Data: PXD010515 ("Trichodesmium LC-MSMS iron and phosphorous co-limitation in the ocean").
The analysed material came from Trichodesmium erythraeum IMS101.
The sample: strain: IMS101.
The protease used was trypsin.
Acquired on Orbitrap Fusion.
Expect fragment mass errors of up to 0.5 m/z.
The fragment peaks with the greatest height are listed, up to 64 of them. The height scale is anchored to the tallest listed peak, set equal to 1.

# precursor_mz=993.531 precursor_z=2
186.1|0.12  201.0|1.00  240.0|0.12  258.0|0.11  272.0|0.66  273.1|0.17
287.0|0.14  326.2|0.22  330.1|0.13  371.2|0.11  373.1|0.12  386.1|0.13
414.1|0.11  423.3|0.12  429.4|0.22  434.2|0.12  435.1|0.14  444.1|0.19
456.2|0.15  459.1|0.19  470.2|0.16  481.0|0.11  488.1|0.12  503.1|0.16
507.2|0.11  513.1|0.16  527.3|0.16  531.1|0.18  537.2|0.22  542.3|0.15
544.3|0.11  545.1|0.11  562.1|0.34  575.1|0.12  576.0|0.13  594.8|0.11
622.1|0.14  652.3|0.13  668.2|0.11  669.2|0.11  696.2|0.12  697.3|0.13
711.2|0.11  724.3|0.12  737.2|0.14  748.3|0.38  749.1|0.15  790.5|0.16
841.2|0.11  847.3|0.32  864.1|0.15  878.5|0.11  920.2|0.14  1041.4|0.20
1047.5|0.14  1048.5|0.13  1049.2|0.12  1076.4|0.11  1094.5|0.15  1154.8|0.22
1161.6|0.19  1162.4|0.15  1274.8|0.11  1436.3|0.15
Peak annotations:
y4 434.2
y5 562.1
y6 748.3
y7 847.3
y9 1047.5
b2 201.0
b3 272.0
y2-H2O 186.1
b7-NH3 696.2
a5 456.2
y6 iso1 749.1
Hits:
1) AEALVNDILSLVWQETGK (90%)
Modifications: none | Calculated monoisotopic mass: 1985.0470 Da | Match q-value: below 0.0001 | Species: Trichodesmium erythraeum | Neutral mass: 1985.047 Da | Stretches of unproven order: A1-E2, L4-L9, S10-L11, E15-K18